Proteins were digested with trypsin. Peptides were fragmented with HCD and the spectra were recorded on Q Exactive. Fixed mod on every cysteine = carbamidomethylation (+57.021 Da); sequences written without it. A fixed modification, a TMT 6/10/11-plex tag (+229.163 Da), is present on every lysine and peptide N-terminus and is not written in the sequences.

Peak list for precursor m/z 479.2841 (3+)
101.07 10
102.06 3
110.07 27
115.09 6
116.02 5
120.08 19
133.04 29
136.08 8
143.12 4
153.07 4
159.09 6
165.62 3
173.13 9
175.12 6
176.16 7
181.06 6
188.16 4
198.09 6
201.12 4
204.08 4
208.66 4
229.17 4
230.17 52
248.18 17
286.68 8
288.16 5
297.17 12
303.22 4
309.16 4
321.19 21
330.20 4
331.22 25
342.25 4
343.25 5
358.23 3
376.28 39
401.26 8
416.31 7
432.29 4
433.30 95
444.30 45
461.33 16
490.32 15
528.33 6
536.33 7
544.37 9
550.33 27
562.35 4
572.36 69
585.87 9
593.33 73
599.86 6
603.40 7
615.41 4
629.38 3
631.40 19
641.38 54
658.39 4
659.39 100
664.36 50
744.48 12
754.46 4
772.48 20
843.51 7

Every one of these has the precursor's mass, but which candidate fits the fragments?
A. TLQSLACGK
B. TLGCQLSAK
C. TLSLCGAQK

Selected: A, TLQSLACGK. How many b and y ions does each candidate match? 11 for A, 3 for B and 3 for C.

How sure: 0.99
Matched peaks: 376.28: y1, 433.30: y2, 593.33: y3, 297.17: y3^2, 664.36: y4, 331.22: b1, 444.30: b2, 572.36: b3, 659.39: b4, 772.48: b5, 843.51: b6, 641.38: b4-H2O, 754.46: b5-H2O, 303.22: a1, 416.31: a2, 544.37: a3, 631.40: a4, 744.48: a5, 173.13: SL-CO internal, 201.12: SL internal, 101.07: immonium Q, 133.04: immonium C(cam), 230.17: cleaved tag